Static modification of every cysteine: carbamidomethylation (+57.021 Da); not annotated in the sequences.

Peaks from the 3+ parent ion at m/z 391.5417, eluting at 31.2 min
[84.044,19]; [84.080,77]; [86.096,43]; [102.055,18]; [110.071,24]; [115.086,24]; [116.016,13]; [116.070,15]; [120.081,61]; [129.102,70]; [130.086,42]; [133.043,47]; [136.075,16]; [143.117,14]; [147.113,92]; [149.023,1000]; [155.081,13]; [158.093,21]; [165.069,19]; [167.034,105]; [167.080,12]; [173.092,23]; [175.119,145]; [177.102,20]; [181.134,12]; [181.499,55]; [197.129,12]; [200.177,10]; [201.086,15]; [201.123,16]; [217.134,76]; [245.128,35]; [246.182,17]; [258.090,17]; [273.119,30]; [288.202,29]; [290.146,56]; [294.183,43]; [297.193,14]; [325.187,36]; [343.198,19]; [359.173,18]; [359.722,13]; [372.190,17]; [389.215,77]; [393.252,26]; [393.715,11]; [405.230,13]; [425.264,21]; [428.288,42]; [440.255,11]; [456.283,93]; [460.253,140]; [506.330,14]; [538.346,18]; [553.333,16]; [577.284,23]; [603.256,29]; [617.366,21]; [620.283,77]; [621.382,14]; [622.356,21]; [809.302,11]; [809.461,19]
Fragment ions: {"y1": 175.119, "y2": 290.146, "y3": 389.215, "y4": 460.253, "y5": 620.283, "y6 2+": 359.173, "b3": 343.198, "b4": 456.283, "b5": 553.333, "y1-NH3": 158.093, "y2-NH3": 273.119, "y3-NH3": 372.190, "y5-NH3": 603.256, "b3-H2O": 325.187, "a2": 200.177, "a4": 428.288, "imm. K-NH3": 84.080, "imm. L/I": 86.096, "imm. C(cam)": 133.043}
Best candidate: KVDLPCAVDR
Estimated confidence: near certain
Modifications: only the fixed ones; Monoisotopic mass: 1171.6019 Da; Precursor error: +1.1 ppm; Explained intensity: 31%; Bonds covered: 7 of 9; Residues the ladder does not order: K1-D3

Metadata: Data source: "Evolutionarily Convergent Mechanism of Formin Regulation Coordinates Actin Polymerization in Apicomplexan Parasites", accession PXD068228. Sample origin: Toxoplasma gondii ME49. Experimental condition: strain: ME49; extract: in-gel tryptic digest. Digestion enzyme: trypsin. The data come from Orbitrap Eclipse.